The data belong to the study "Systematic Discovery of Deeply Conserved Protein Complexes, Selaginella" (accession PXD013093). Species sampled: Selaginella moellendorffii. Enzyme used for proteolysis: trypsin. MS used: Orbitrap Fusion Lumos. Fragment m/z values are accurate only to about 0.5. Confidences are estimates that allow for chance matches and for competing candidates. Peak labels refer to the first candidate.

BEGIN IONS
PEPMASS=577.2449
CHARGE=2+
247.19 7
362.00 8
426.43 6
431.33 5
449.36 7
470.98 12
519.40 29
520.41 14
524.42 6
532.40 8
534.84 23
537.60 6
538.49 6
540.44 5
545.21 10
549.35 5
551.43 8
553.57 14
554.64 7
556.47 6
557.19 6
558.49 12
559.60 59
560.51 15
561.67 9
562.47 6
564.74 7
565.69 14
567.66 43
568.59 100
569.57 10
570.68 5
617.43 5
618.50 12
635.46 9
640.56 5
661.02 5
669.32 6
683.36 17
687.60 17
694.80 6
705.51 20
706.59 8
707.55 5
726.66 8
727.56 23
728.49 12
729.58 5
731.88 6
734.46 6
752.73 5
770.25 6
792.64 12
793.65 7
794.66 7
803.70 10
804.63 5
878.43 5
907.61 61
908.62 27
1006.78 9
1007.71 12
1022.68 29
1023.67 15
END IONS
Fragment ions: b2+ at 247.19 | b4-H2O+ at 431.33 | b4+ at 449.36 | y4+ at 519.40 | y4+ 13C at 520.41 | prec-H2O++ at 568.59 | b6-H2O+ at 617.43 | y5+ at 618.50 | b6+ at 635.46 | y6+ at 705.51 | y6+ 13C at 706.59 | y7+ at 792.64 | y7+ 13C at 793.65 | b8+ at 878.43 | y8+ at 907.61 | y8+ 13C at 908.62 | y9+ at 1022.68 | y9+ 13C at 1023.67
Leading candidate: MDDSSVGWEK
Reliability: 0.99
Modifications: none
Molecular formula: C48H72N12O19S
Calculated mass: 1152.4757 Da
Intensity explained: 43%
Taxon: Selaginella moellendorffii
Order not fixed by the main ion series: G7-W8, E9-K10